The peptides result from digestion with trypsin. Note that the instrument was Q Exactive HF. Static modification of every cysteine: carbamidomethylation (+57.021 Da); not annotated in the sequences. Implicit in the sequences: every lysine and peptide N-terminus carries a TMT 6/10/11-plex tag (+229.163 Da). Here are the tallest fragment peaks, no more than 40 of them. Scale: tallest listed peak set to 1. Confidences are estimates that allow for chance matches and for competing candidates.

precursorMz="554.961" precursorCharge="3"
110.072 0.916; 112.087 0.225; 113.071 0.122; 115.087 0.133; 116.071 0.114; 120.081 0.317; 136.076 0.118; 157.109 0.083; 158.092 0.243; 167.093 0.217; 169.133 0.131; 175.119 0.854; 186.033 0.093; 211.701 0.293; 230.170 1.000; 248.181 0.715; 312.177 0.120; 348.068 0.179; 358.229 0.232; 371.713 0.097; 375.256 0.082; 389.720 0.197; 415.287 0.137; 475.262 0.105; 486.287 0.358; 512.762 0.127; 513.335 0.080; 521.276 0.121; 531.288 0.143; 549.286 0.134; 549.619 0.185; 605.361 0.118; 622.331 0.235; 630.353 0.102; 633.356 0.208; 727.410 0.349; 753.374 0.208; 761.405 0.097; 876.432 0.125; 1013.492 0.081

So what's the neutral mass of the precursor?
Multiplying (m/z − 1.00728) by 3 gives a neutral mass of 1661.861 Da.

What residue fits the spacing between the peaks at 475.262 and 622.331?
The step is 147.069; phenylalanine (F) has residue mass 147.068 and matches it.

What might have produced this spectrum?
QQFHDRFVNSR 99%

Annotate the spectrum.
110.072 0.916 imm(H); 112.087 0.225 imm(R-NH3); 113.071 0.122 unassigned; 115.087 0.133 unassigned; 116.071 0.114 unassigned; 120.081 0.317 imm(F); 136.076 0.118 unassigned; 157.109 0.083 y1-H2O; 158.092 0.243 y1-NH3; 167.093 0.217 unassigned; 169.133 0.131 unassigned; 175.119 0.854 y1; 186.033 0.093 unassigned; 211.701 0.293 unassigned; 230.170 1.000 whole tag; 248.181 0.715 unassigned; 312.177 0.120 unassigned; 348.068 0.179 unassigned; 358.229 0.232 b1; 371.713 0.097 unassigned; 375.256 0.082 unassigned; 389.720 0.197 y6²⁺; 415.287 0.137 unassigned; 475.262 0.105 y4; 486.287 0.358 b2; 512.762 0.127 b6-NH3²⁺; 513.335 0.080 unassigned; 521.276 0.121 b6²⁺; 531.288 0.143 unassigned; 549.286 0.134 p-NH3³⁺; 549.619 0.185 p-NH3³⁺ iso1; 605.361 0.118 a3; 622.331 0.235 y5; 630.353 0.102 unassigned; 633.356 0.208 b3; 727.410 0.349 unassigned; 753.374 0.208 unassigned; 761.405 0.097 y6-NH3; 876.432 0.125 y7-NH3; 1013.492 0.081 y8-NH3

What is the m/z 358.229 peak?
m/z 358.229 represents b1, namely the first residue (Q), charge 1+.

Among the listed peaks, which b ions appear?
b1, b2, b3 and b6.

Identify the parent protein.
Phycobiliprotein ApcE (apcE, P28035, Synechococcus sp.), residues 337 to 347.

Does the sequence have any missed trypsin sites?
Missed cleavage count: 1; located after R6.